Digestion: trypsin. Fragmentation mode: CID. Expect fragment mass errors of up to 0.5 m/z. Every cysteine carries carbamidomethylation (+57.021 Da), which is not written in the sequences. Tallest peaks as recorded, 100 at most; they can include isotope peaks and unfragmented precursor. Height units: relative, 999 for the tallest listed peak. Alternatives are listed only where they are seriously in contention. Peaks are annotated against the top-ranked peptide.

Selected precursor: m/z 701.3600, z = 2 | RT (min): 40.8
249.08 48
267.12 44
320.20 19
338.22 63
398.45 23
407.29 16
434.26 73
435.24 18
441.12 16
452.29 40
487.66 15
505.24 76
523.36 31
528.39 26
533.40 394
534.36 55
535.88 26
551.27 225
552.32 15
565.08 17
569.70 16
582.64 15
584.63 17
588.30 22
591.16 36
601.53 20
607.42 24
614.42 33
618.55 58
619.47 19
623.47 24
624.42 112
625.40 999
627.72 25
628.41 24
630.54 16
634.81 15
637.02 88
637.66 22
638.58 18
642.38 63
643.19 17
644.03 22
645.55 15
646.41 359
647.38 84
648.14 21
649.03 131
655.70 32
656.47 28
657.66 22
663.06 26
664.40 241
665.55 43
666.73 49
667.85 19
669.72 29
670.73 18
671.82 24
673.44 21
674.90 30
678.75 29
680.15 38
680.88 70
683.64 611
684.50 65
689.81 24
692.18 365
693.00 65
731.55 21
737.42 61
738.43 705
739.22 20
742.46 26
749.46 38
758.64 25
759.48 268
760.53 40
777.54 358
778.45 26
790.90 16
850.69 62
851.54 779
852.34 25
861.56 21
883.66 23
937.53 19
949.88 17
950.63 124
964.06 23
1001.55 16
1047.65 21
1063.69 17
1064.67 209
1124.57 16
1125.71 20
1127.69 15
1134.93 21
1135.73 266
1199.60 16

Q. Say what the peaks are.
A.
267.12	b2
338.22	b3
434.26	b4-H2O
452.29	b4
523.36	a5
528.39	y4
551.27	b5
552.32	b5 iso1
607.42	y5-H2O
625.40	y5
637.02	y11 2+
646.41	b6-H2O
664.40	b6
665.55	b6 iso1
692.18	p-H2O 2+
738.43	y6
749.46	a7
759.48	b7-H2O
777.54	b7
778.45	b7 iso1
851.54	y7
852.34	y7 iso1
950.63	y8
1047.65	y9-NH3
1064.67	y9
1135.73	y10

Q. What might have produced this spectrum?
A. EHANVILPNNDR[+10.0083]
Posterior probability: 99%

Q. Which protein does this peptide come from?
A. Glutamyl endopeptidase (sspA, P0C1U8), residues 65 to 76 (shared; other genes: 3).

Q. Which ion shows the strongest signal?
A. That peak, m/z 625.40, is y5: the last 5 residues (PNNDR), charge 1+.